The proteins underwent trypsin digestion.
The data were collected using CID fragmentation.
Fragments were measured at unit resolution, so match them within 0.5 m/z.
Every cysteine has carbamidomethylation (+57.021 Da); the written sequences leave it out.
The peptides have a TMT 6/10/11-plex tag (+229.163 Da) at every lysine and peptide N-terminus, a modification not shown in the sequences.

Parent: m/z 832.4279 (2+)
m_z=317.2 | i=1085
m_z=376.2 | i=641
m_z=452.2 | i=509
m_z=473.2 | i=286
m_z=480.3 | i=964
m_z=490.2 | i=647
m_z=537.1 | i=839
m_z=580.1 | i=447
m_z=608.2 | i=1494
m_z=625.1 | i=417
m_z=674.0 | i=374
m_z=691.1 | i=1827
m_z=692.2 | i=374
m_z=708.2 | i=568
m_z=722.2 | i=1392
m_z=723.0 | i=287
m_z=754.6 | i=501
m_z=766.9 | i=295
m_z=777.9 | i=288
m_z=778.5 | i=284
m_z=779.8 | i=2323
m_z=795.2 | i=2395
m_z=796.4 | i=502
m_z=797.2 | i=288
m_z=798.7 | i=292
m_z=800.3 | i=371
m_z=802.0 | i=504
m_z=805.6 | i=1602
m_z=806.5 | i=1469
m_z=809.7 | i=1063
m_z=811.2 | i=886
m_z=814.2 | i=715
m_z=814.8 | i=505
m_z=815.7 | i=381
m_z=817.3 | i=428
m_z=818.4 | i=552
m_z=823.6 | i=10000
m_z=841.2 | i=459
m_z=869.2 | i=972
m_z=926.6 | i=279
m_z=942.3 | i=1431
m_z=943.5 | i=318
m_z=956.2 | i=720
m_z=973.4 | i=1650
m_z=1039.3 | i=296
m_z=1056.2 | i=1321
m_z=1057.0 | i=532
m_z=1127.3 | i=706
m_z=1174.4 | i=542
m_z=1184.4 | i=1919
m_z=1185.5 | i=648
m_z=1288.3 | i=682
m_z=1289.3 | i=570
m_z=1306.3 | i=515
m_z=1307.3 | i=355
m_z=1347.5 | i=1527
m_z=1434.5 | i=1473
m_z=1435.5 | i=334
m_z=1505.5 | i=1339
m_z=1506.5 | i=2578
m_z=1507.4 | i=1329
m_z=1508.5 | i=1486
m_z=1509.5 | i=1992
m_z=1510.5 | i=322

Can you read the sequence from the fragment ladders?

The precursor at m/z 832.4279 with charge 2+ has a neutral mass of 1662.841 Da.

In the y series, reading runs from the C-terminus and begins at water plus a proton (19.018):
y1 376.2: +357.2 = K(+229.16)
y2 490.2: +114.0 = N
y? 708.2: +218.0 = a mass that would fit A + F, or A + M(+15.99), or M + S
y? 795.2: +87.0 = S
y? 942.3: +147.1 = F
y? 1056.2: +113.9 = N
y? 1127.3: +71.1 = A
y? 1184.4: +57.1 = G
y? 1347.5: +163.1 = Y
Interval from the last y ion to the full peptide (MH+): 316.3 = S with the terminal +229.16

Beginning at a proton (1.007), read the b ions from the N-terminus:
b1 317.2: +316.2 = S with the terminal +229.16
b2 480.3: +163.1 = Y
b3 537.1: +56.8 = G
b4 608.2: +71.1 = A
b5 722.2: +114.0 = N
b6 869.2: +147.0 = F
b7 956.2: +87.0 = S
b? 1174.4: +218.2 = a mass that would fit A + F, or A + M(+15.99), or M + S
b? 1288.3: +113.9 = N
What remains between the final b ion and the whole peptide (MH+, less water)? 357.5 = K(+229.16)

Combined: SYGANFS[218.2 Da]NK. These steps give only the mass of each gap.

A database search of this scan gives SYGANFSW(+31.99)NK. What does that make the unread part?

W(+31.99) accounts for the 218.2 gap (calc. 218.069).
Total: 1662.841 Da calculated, 1662.841 Da from the precursor.

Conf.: strong
Matched peaks: p-H2O^2+ = 823.6; y4 = 795.2; y8 = 1184.4; y3-NH3 = 691.1; y9 = 1347.5; b4 = 608.2; y5 = 942.3; b5 = 722.2; y6 = 1056.2; b1 = 317.2; b6 = 869.2; b2 = 480.3; b3 = 537.1; b7 = 956.2; y7 = 1127.3; b9 = 1288.3; y8 isotope = 1185.5; y2 = 490.2; y1 = 376.2; b9 isotope = 1289.3; y3 = 708.2; b8 = 1174.4; y6 isotope = 1057.0; a2 = 452.2; y4 isotope = 796.4; a6 = 841.2; a4 = 580.1; y3-NH3 isotope = 692.2; y6-NH3 = 1039.3; y2-NH3 = 473.2